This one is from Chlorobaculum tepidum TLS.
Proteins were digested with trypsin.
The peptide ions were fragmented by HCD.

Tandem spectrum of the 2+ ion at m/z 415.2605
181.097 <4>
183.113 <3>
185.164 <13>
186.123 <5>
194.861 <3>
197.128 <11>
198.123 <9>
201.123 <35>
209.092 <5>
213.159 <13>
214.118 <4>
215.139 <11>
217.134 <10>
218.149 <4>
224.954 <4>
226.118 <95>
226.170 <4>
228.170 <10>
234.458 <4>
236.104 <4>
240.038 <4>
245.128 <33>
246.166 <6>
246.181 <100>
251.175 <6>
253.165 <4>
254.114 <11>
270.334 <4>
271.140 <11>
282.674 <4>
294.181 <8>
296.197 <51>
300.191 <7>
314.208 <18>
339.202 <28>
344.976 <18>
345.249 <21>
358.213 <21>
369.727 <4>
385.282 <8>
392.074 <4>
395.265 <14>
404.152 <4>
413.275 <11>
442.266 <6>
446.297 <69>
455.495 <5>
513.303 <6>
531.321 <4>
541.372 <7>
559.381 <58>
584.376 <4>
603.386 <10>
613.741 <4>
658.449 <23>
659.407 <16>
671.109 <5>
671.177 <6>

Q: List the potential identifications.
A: {"GNVLTVVK": "99%"}

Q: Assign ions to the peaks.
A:
mz,ion
246.181,y(2)
446.297,y(4)
559.381,y(5)
296.197,internal VLT-H2O
658.449,y(6)
345.249,y(3)
314.208,internal VLT
254.114,b(3)-NH3
271.140,b(3)
215.139,y(4)-NH3 2+
413.275,internal VLTV
228.170,y(2)-H2O
300.191,internal TVV
541.372,y(5)-H2O

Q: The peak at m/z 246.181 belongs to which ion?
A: It is y(2) at m/z 246.181: the last 2 residues (VK), charge 1+.

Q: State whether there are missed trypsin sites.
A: It has none.

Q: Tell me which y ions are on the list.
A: y2, y3, y4, y5 and y6.

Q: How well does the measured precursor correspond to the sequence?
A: From the calculated m/z, 415.2607, an error of -0.5 ppm follows.